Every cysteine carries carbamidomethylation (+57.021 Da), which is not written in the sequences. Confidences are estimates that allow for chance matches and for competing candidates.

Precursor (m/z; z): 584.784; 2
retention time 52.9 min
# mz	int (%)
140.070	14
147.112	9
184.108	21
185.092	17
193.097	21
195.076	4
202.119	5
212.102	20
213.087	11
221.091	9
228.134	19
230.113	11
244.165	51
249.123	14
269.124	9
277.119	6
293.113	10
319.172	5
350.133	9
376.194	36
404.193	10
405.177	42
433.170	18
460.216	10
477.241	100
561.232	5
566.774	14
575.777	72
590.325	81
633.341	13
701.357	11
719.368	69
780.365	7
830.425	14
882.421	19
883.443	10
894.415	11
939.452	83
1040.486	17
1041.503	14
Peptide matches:
1. QTGYEITGSGR [0.99]
PTMs: none; Calculated monoisotopic mass: 1167.5520 Da; Matched intensity: 65%; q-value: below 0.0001; Residues the ladder does not order: Q1-T2, G3-Y4, S9-R11
Ion assignments:
* 193.10 = int GY-CO
* 202.12 = a2
* 212.10 = b2-H2O
* 213.09 = b2-NH3
* 221.09 = int GY
* 230.11 = b2
* 269.12 = b3-H2O
* 293.11 = int YE
* 319.17 = y3
* 350.13 = int GYE
* 376.19 = y4
* 433.17 = b4-NH3
* 460.22 = y5-NH3
* 477.24 = y5
* 561.23 = b5-H2O
* 575.78 = precursor-H2O^2
* 590.33 = y6
* 701.36 = y7-H2O
* 719.37 = y7
* 939.45 = y9

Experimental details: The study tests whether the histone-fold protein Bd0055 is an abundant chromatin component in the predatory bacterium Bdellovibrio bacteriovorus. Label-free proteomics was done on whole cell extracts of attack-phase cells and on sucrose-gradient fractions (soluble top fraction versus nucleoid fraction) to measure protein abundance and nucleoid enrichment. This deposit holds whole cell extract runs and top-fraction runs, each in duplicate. The digesting enzyme was trypsin. Fragment ions were generated by HCD.